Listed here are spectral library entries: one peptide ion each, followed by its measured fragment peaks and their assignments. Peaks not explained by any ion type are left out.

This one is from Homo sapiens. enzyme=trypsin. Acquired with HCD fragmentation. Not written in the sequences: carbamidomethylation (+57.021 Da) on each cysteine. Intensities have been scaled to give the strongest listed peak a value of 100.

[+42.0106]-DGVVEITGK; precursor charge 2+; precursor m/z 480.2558
129.102   14% y1-H2O
130.050   4% a1
130.086   3% y1-NH3
147.113   6% y1
157.097   2% internal GV
186.121   2% y2-H2O
187.071   13% a2
187.144   2% internal IT-CO
197.055   19% b2-H2O
201.121   2% y4-NH3^2
204.134   11% y2
215.066   57% b2
215.138   4% internal IT
229.118   10% internal VE
243.134   2% internal EI
286.140   26% a3
296.122   4% b3-H2O
305.182   25% y3
314.134   18% b3
323.689   3% y6^2
413.203   3% b4
418.265   16% y4
529.298   4% y5-H2O
547.308   34% y5
628.361   2% y6-H2O
646.376   100% y6
745.448   8% y7
802.466   3% y8
ID confidence: confident

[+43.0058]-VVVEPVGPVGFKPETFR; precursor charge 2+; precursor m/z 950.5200
120.081   51% immonium F
143.081   23% b1
155.082   12% internal GP
169.134   20% internal PV-CO
171.149   7% internal VV-CO
175.119   44% y1
197.128   28% internal PV
199.107   8% internal EP-CO
199.144   15% internal VV
201.124   20% internal VE-CO
226.154   8% internal KP
227.102   14% internal EP
229.118   27% internal VE
242.150   97% b2
254.150   8% internal PVG
326.169   7% internal VEP
328.186   18% internal VVE
341.218   59% b3
470.260   13% b4
589.314   7% y10^2
617.834   30% y11^2
649.333   30% y5
715.894   66% y13^2
716.397   75% y13^2 iso1
771.411   8% y14-H2O^2
777.417   14% y6
780.404   17% y14^2
981.520   25% y8
1177.648   33% y10
1234.663   38% y11
1430.783   100% y13
1559.825   18% y14
ID confidence: confident

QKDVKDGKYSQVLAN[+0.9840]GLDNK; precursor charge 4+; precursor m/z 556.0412
101.071   12% a1
120.081   18% b2-H2O^2
129.102   100% y1-H2O
130.086   11% y1-NH3
136.076   30% immonium Y
143.118   4% internal GL-CO
147.113   16% y1
157.133   12% internal LA-CO
171.114   3% internal GL
185.128   3% internal LA
239.150   11% b2-H2O
240.134   14% b2-NH3
244.129   5% y2-NH3
257.159   3% b2
261.155   24% y2
354.177   4% b3-H2O
355.160   14% b3-NH3
359.155   4% y3-NH3
372.190   6% b3
376.186   3% y3
450.245   5% b8^2
454.231   6% b4-NH3
489.270   4% y4
546.290   18% y5
630.812   3% b11-NH3^2
631.312   3% b11-NH3^2 iso1
644.290   6% y6-NH3
661.314   28% y6
679.851   4% b12-H2O^2
732.347   30% y7
845.431   4% y8
ID confidence: confident